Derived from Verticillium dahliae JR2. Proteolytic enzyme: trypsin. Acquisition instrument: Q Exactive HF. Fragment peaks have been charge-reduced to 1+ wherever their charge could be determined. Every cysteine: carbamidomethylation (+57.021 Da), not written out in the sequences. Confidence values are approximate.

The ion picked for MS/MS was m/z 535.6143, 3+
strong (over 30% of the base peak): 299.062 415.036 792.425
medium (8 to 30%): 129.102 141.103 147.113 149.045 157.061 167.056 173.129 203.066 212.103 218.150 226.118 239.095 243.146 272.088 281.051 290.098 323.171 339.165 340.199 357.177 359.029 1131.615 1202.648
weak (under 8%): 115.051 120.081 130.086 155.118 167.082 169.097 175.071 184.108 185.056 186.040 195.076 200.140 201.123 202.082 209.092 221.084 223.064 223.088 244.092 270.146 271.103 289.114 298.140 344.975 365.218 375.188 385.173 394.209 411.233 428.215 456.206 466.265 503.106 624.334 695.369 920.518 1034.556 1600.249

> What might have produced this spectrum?
SN(+0.98)SIAPNKPASATFAK (high, 90%)

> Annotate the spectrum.
120.081 -> immonium F, 129.102 -> y1-H2O, 130.086 -> y1-NH3, 147.113 -> y1, 175.071 -> a2, 185.056 -> b2-H2O, 186.040 -> b2-NH3, 200.140 -> y2-H2O, 201.123 -> y2-NH3, 203.066 -> b2, 218.150 -> y2, 272.088 -> b3-H2O, 290.098 -> b3, 340.199 -> internal-PNK, 365.218 -> y3, 385.173 -> b4-H2O, 411.233 -> internal-APNK, 428.215 -> internal-PASAT, 456.206 -> b5-H2O, 466.265 -> y4, 624.334 -> y6, 695.369 -> y7, 792.425 -> y8, 920.518 -> y9, 1034.556 -> y10, 1131.615 -> y11, 1202.648 -> y12